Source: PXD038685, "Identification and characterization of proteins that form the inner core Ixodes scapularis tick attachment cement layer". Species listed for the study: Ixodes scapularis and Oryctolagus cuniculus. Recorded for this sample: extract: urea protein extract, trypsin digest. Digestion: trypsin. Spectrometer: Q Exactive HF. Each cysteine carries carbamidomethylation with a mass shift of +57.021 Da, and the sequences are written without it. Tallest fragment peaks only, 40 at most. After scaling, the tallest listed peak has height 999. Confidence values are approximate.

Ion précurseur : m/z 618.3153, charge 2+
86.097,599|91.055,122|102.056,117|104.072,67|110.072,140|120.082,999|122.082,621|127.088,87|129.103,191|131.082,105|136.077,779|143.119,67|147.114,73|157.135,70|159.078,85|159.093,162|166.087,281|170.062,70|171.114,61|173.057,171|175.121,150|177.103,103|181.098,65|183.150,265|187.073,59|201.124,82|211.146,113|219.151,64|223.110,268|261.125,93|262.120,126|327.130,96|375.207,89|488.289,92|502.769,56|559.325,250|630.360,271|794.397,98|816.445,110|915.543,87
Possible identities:
1. SAFNWAALAER [firm]
PTMs: none; Calculated mass: 1234.6095 Da; Matched intensity: 41%; Cleavages seen: 7 of 10; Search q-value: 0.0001; Taxon: Ixodes scapularis; Precursor neutral mass: 1234.616 Da; Residues whose order the peaks leave open: S1-A2, F3-N4, A9-E10
Identified fragments: Imm-F (120.082); Imm-L/I (86.097); y_6 (630.360); y_5 (559.325); Imm-W (159.093); y_1 (175.121); Imm-E (102.056); y_7 (816.445); a_2 (131.082); y_4 (488.289); y_3 (375.207); b_2 (159.078)